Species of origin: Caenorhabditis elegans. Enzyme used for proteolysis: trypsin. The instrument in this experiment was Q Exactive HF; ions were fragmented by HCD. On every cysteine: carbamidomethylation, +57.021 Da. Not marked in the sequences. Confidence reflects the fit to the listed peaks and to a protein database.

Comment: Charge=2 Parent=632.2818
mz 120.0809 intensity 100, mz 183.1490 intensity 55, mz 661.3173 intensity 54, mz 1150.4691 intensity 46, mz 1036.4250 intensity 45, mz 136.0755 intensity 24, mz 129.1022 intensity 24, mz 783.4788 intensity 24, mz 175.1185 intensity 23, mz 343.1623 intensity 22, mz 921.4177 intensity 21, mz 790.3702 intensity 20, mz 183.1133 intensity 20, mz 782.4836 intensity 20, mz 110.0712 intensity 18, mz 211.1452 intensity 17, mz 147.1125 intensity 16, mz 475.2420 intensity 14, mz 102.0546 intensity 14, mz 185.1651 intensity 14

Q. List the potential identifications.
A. INDMEWWNR
Estimated probability: 0.99

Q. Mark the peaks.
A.
102.0546,E immonium
175.1185,y1
343.1623,b3
475.2420,y3
661.3173,y4
790.3702,y5
921.4177,y6
1036.4250,y7
1150.4691,y8

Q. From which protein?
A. Nuclear migration protein nudC (nud-1, G5EE74), residues 237 to 245.

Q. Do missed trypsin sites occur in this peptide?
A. No missed cleavages.

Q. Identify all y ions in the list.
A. y1, y3, y4, y5, y6, y7 and y8.